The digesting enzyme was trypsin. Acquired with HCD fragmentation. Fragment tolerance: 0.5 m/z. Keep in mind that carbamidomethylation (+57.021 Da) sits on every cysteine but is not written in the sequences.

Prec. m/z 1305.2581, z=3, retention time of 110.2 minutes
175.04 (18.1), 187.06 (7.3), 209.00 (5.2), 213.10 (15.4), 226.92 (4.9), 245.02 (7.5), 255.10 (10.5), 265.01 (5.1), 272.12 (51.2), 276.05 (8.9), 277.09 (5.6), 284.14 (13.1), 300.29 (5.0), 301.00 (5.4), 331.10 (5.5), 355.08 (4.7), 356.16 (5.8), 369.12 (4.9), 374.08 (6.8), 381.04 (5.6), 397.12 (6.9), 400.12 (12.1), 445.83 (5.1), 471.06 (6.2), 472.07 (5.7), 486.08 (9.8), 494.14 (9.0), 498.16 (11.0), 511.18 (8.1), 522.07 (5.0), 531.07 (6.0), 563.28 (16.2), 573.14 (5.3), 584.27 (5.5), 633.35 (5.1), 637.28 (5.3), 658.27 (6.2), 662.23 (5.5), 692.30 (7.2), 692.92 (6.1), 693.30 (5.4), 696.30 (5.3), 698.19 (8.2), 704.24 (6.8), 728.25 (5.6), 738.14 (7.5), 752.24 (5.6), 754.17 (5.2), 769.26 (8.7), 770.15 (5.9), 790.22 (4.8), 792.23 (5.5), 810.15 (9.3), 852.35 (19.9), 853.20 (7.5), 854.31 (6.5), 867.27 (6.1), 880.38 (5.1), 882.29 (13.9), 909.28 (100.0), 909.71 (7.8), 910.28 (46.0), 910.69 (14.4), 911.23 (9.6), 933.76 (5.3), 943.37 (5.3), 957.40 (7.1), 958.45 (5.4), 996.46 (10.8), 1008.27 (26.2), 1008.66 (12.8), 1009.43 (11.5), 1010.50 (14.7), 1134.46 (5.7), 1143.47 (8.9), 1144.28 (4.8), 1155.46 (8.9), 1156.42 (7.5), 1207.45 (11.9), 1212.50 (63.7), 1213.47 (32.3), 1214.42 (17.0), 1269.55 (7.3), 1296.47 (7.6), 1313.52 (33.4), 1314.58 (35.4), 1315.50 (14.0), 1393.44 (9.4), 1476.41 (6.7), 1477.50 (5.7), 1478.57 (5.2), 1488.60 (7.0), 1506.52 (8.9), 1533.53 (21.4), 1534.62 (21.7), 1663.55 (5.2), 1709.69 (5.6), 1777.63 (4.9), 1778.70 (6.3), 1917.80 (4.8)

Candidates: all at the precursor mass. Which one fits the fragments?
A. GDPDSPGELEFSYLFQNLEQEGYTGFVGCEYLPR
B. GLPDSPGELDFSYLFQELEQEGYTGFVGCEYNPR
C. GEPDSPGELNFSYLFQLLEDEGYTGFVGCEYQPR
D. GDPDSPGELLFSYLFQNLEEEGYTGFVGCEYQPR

C fits best. The b and y ion matches total 5 for A, 5 for B, 24 for C and 15 for D.

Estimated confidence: 99%
Assignments: y1 (175.04), b2 (187.06), y2-NH3 (255.10), y2 (272.12), b3 (284.14), b4-H2O (381.04), y3 (400.12), b5 (486.08), y4 (563.28), y5 (692.30), b8 (769.26), y6 (852.35), y6 iso1 (853.20), b9 (882.29), y7 (909.28), b10 (996.46), y8 (1008.27), y17++ (1010.50), b11 (1143.47), b11 iso1 (1144.28), y9 (1155.46), y9 iso1 (1156.42), y10 (1212.50), y10 iso1 (1213.47), y11-NH3 (1296.47), y11 (1313.52), b13 (1393.44), b14-H2O (1488.60), b14 (1506.52), y13 (1533.53), y13 iso1 (1534.62), y15 (1777.63), y15 iso1 (1778.70)